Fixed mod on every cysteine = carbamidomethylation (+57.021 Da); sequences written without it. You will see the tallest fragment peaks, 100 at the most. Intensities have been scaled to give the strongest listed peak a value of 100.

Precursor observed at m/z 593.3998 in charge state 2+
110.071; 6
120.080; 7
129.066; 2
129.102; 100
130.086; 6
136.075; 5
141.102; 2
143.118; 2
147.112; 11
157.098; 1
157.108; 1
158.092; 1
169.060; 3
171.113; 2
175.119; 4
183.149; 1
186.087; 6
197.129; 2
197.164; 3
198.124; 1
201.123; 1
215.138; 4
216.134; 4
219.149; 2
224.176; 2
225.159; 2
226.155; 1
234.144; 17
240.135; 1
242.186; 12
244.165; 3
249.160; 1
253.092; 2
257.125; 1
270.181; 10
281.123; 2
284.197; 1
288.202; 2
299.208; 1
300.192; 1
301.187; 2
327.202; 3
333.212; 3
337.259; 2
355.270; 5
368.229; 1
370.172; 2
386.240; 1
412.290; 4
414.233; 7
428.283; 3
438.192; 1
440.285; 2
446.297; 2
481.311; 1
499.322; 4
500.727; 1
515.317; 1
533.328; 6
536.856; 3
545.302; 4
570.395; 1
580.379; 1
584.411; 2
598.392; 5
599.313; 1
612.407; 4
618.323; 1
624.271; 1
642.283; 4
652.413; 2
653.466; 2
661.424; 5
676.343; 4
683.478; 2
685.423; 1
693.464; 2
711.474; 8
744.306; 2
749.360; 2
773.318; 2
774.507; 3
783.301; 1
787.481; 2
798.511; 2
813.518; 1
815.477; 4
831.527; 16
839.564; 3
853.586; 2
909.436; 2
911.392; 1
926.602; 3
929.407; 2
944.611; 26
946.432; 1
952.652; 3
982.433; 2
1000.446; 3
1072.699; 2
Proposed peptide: IKLGLKSLVSK (more likely than not, 80%) or IKLGIKSLVSK (less likely, 15%)
Assigned peaks, assuming the first: y1-H2O (129.102); y1-NH3 (130.086); y1 (147.112); y2-H2O (216.134); b2-H2O (224.176); b2-NH3 (225.159); y2 (234.144); b2 (242.186); int LGL (284.197); int KLG (299.208); int SLV (300.192); y3 (333.212); b3-H2O (337.259); b3 (355.270); int GLKS (386.240); b4 (412.290); y4-H2O (428.283); y4 (446.297); y5-H2O (515.317); y5 (533.328); y10 2+ (536.856); b6 (653.466); y6 (661.424); y7 (774.507); y8-H2O (813.518); y8 (831.527); b8 (853.586); y9-H2O (926.602); y9 (944.611); b9 (952.652); y10 (1072.699)

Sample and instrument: The sample is from Homo sapiens. Digest: trypsin. The fragments were produced by HCD.